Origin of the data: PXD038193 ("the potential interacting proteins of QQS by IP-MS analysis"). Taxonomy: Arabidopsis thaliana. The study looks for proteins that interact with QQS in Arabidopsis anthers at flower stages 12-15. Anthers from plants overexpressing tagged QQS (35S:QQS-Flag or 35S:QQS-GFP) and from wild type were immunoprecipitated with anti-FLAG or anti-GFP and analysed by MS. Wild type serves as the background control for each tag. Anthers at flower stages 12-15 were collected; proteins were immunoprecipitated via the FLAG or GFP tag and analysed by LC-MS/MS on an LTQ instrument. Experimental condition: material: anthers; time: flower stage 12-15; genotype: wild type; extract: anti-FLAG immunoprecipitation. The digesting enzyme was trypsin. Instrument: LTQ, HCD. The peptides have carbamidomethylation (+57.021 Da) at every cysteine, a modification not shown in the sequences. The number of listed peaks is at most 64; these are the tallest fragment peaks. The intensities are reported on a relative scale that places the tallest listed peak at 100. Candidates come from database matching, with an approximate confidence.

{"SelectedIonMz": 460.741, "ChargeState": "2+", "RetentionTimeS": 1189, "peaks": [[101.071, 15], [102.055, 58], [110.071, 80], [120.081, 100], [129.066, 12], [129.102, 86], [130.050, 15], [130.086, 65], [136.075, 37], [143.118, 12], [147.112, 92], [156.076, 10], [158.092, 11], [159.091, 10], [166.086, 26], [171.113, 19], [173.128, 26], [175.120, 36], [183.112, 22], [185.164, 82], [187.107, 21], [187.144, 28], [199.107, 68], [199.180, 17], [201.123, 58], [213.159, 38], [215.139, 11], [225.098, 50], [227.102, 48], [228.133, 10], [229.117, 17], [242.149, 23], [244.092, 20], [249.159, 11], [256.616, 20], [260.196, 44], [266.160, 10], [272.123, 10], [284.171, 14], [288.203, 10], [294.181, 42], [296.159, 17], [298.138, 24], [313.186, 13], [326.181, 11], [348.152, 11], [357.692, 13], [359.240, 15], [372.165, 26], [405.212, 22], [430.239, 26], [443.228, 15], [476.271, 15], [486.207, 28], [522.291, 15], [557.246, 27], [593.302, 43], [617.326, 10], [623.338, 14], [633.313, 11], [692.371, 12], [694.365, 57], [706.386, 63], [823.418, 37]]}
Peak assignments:
y1+ +K	147.112
y2+ +L	260.196
y4+ +SE	476.271
y5+ +F	623.338
y7+ +EA	823.418
b2+ +PE	227.102
b3+ +A	298.138
y1-H2O+	129.102
y1-NH3+	130.086
a2+	199.107
int. EAF	348.152
immonium E	102.055
immonium F	120.081
Proposed peptides:
1) PEAFSELK (near certain, 99%)
Formula: C42H65N9O14; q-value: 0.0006; Precursor neutral mass: 919.467 Da; Specificity: one end was not made by the enzyme; Order not fixed by the main ion series: S5-E6